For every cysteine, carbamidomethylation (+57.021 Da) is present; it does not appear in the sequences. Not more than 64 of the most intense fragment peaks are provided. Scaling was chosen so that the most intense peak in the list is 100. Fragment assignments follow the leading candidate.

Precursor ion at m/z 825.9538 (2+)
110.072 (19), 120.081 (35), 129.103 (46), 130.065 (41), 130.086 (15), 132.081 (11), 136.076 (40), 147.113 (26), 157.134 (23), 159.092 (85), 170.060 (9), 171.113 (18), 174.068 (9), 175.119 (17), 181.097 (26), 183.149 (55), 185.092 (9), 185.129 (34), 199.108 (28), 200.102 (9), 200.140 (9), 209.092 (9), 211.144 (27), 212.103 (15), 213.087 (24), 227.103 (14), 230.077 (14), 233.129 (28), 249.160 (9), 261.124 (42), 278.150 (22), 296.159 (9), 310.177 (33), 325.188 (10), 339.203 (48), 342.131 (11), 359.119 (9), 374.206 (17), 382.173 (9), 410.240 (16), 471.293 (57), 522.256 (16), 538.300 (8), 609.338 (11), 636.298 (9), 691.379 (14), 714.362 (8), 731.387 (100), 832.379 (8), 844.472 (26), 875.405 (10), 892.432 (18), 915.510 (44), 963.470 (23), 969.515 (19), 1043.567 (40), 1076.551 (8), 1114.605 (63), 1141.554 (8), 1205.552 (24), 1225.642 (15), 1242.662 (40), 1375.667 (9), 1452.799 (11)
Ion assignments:
| m/z | ion |
|---|---|
| 175.119 | y1 |
| 731.387 | y7 |
| 844.472 | y8 |
| 915.510 | y9 |
| 1043.567 | y10 |
| 1114.605 | y11 |
| 1242.662 | y12 |
| 1452.799 | y14 |
| 199.108 | b2 |
| 296.159 | b3 |
| 714.362 | y7-NH3 |
| 1225.642 | y12-NH3 |
| 181.097 | b2-H2O |
| 278.150 | b3-H2O |
| 171.113 | a2 |
| 339.203 | internal PIQ |
| 410.240 | internal PIQA |
| 538.300 | internal PIQAQ |
| 609.338 | internal PIQAQA |
Leading candidate: PTPIQAQAIPAIMSGR - confident
Chemical formula: C72H123N21O21S

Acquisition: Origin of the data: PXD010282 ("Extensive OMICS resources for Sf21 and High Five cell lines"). Organisms in this study: Spodoptera frugiperda and Trichoplusia ni. Experimental condition: strain: Sf21; material: cells; extract: tryptic peptides, high pH reversed-phase prefractionated; method: MaxQuant Andromeda peak list, HCD FTMS. Proteins were cut into peptides with trypsin. The peak lists were processed by MaxQuant, which moves fragments of known charge to their 1+ m/z.